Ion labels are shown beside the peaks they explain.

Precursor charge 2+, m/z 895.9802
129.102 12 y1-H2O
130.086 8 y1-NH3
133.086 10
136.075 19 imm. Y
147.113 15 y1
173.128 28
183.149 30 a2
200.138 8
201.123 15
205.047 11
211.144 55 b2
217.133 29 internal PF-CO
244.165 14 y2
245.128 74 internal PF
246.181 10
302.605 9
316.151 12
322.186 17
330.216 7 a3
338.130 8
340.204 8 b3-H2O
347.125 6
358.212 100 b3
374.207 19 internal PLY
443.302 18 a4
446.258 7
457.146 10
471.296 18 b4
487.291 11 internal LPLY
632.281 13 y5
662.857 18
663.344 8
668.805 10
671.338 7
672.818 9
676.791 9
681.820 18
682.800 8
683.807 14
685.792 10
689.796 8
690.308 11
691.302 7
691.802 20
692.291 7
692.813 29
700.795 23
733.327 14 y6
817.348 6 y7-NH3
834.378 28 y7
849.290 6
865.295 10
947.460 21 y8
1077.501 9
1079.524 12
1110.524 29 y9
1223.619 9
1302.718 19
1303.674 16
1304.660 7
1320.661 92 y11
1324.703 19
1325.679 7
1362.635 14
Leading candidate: IPFLPLYITTC[Carbamidomethyl]NNPK
Conf.: 0.99
Elemental formula: C84H131N19O22S
Monoisotopic mass: 1789.9437 Da
Precursor mass error: +1.2 ppm
Share of listed intensity explained: 57%
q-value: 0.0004
Precursor neutral mass: 1789.946 Da

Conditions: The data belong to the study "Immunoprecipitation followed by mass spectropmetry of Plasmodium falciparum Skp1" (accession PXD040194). Sampled organism(s): Plasmodium falciparum 3D7. Peptides were produced with trypsin as the protease. MS2 spectra: HCD, acquired on Q Exactive HF.